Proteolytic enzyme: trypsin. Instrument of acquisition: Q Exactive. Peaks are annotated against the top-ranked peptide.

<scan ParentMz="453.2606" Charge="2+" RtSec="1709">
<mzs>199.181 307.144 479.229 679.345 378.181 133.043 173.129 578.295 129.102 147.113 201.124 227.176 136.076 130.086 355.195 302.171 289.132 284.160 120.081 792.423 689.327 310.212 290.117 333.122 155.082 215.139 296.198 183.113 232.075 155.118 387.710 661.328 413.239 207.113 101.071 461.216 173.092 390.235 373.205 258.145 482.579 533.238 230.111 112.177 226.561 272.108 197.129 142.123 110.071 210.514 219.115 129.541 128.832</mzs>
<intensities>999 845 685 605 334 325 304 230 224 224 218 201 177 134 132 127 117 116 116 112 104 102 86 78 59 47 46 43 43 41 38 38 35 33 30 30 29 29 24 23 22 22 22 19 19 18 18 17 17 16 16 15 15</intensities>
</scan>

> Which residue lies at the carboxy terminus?
K = lysine.

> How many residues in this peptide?
It contains 8 residues.

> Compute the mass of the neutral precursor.
904.507 Da = 2 × (m/z − 1.00728).

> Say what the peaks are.
y1 147.113, y2 307.144, y3 378.181, y4 479.229, y5 578.295, y6 679.345, y7 792.423, b2 227.176, y1-H2O 129.102, y1-NH3 130.086, y2-H2O 289.132, y2-NH3 290.117, y4-H2O 461.216, y7-H2O++ 387.710, b3-H2O 310.212, a2 199.181, internal-TA-H2O 155.082, internal-TA 173.092, internal-TV-CO 173.129, internal-TV-H2O 183.113, internal-LT-H2O 197.129, internal-TV 201.124, internal-LT 215.139, internal-AC[Carbamidomethyl] 232.075, internal-TVT-H2O 284.160, internal-TVT 302.171, internal-TAC[Carbamidomethyl] 333.122, imm(C(cam)) 133.043

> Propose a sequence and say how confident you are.
1. LLTVTAC[Carbamidomethyl]K, 99%

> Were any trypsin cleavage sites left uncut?
Count: 0.